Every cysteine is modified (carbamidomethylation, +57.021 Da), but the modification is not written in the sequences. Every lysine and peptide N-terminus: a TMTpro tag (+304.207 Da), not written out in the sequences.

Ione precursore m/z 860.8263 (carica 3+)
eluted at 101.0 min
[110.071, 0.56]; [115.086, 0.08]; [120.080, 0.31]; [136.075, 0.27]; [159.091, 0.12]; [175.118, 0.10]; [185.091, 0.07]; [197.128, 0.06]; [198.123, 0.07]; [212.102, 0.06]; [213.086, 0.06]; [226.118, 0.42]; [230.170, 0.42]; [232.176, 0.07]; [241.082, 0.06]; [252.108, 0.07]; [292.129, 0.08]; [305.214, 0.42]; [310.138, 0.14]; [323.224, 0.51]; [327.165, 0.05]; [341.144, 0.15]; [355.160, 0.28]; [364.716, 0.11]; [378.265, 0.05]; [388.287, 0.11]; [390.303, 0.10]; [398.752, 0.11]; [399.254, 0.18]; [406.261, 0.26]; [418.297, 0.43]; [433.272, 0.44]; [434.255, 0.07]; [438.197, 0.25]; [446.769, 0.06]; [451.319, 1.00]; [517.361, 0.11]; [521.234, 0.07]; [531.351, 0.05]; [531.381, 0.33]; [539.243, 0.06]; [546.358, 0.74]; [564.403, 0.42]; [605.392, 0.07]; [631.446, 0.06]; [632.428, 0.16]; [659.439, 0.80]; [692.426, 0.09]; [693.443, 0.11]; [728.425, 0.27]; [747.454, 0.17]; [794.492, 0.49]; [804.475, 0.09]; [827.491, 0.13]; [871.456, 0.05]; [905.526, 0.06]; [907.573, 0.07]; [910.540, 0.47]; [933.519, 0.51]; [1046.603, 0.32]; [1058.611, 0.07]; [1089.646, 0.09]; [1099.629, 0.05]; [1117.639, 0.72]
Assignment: IITN[+0.9840]GELAPQETTITEIK
Match confidence: 99%
Modifications: deamidation on N4
Elemental formula: C102[13C]14H196N22[15N]4O38
Mass error: +0.6 ppm
Share of listed intensity explained: 41%
Cleavages seen: 13 of 17
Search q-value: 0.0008
Protein: Adenylate kinase isoenzyme 5 (Ak5, Q920P5)
Residues whose order the peaks leave open: P9-T13
Labelled peaks: 305.214 tag ion | 355.160 internal PQE | 390.303 a1 | 418.297 b1 | 451.319 y1 | 531.381 b2 | 564.403 y2 | 632.428 b3 | 693.443 y3 | 747.454 b4 | 794.492 y4 | 804.475 b5 | 905.526 a6 | 907.573 y5 | 933.519 b6 | 1046.603 b7 | 1089.646 a8 | 1099.629 b8-H2O | 1117.639 b8

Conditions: The sample material stems from Mus musculus. Experimental condition: material: chondrocytes; extract: total protein (unenriched); fraction: 11. Digested with trypsin. The mass spectrometer was Orbitrap Fusion Lumos.